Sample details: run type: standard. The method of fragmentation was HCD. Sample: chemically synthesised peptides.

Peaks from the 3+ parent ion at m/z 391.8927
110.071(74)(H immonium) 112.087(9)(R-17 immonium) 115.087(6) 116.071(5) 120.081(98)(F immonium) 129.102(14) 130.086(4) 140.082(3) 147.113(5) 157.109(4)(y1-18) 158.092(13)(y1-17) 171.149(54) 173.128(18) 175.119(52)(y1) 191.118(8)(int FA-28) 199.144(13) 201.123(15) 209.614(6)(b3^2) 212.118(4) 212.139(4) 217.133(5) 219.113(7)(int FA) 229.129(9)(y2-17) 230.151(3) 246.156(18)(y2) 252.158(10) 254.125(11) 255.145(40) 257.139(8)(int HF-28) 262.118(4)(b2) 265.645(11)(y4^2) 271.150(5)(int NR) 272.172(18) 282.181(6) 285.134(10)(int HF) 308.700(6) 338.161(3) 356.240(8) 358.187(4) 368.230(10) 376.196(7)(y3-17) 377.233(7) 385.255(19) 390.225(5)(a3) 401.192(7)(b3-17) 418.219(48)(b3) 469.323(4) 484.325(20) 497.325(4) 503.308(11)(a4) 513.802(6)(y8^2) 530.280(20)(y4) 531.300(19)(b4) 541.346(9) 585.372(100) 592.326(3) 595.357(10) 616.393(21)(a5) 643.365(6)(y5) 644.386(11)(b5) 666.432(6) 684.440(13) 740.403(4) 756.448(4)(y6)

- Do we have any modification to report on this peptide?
  None to report.

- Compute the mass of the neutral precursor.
  It is 1172.656 Da, since (m/z − 1.00728) × 3 gives that value.

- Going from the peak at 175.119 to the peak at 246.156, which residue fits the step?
  Measured gap 71.037 versus residue mass 71.037: a match to alanine (A).

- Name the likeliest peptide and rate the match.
  FNRLLHFAR [firm, 99%]

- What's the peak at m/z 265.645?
  That's y4^2 at m/z 265.645, in other words the last 4 residues (HFAR), charge 2+.

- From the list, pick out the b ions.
  b2, b3, b4 and b5.

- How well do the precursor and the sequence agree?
  By calculation the m/z is 391.8928, which means an error of -0.4 ppm.

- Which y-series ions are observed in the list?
  y1, y2, y4, y5, y6 and y8.